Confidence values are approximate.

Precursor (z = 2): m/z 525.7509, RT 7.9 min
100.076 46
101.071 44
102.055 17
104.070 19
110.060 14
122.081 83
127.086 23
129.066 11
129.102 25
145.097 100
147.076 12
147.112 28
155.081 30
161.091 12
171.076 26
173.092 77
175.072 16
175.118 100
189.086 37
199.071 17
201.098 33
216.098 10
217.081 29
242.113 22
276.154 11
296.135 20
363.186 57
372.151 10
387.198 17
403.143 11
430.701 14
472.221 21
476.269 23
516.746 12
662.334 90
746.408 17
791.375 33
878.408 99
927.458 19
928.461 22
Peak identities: {"y1 +K": 147.11, "y2 +E": 276.15, "y3 +S": 363.19, "y4 +I": 476.27, "y6 +GE": 662.33, "y7 +E": 791.38, "y8 +S": 878.41, "b2 +AT": 173.09, "y1-H2O": 129.10, "y8-H2O++": 430.70, "b2-H2O": 155.08, "b3-H2O": 242.11, "a2": 145.10, "precursor-H2O++": 516.75, "int TS-CO": 161.09, "int TS-H2O": 171.08, "int TS": 189.09, "int SE-H2O": 199.07, "int SE": 217.08, "int SEGE": 403.14, "imm. E": 102.06}
Assignment: ATSEGEISEK
Match probability: 0.99
Mods: none; Chemical formula: C42H71N11O20; Monoisotopic mass: 1049.4877 Da; Matched intensity: 59%; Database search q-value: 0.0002; Neutral mass: 1049.487 Da

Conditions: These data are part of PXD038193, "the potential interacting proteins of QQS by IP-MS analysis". Sample from Arabidopsis thaliana. Digestion enzyme: trypsin. Acquisition details: instrument LTQ, fragmentation HCD.